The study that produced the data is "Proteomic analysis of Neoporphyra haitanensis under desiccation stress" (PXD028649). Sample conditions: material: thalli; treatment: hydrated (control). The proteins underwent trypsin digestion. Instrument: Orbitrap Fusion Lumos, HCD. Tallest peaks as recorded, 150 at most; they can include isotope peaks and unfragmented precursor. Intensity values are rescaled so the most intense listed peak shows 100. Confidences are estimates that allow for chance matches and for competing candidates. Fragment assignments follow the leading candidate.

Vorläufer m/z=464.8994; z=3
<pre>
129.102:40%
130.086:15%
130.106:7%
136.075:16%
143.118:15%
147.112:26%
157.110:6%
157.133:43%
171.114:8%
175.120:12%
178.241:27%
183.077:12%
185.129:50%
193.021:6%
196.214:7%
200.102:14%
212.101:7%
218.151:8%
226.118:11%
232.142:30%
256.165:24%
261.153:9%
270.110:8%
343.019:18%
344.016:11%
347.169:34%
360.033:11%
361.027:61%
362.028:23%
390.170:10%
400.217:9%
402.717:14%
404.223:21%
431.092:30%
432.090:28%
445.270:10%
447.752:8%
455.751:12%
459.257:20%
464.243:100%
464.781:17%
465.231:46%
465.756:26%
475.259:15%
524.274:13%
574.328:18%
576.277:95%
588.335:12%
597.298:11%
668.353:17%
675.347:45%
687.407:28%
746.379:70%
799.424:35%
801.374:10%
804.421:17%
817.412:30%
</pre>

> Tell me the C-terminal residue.
Arginine, i.e. R.

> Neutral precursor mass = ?
Subtract 1.00728 from the m/z and multiply the result by 3: 1391.676 Da.

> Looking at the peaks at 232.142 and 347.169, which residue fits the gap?
Delta = 115.027; match: asparagine (N) with deamidation (residue mass 115.027).

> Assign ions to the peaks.
175.120  y1+
232.142  y2+
347.169  y3+
475.259  y4+
804.421  y7+
402.717  y7++
459.257  y8++
597.298  y10++
200.102  b2+
157.110  y1-H2O+
183.077  b2-NH3+

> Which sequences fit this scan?
AQM[Oxidation]ELSEIKN[Deamidated]GR
Match confidence: almost certain
Close rivals: n/a

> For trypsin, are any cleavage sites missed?
1, located after K9.

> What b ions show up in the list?
b2.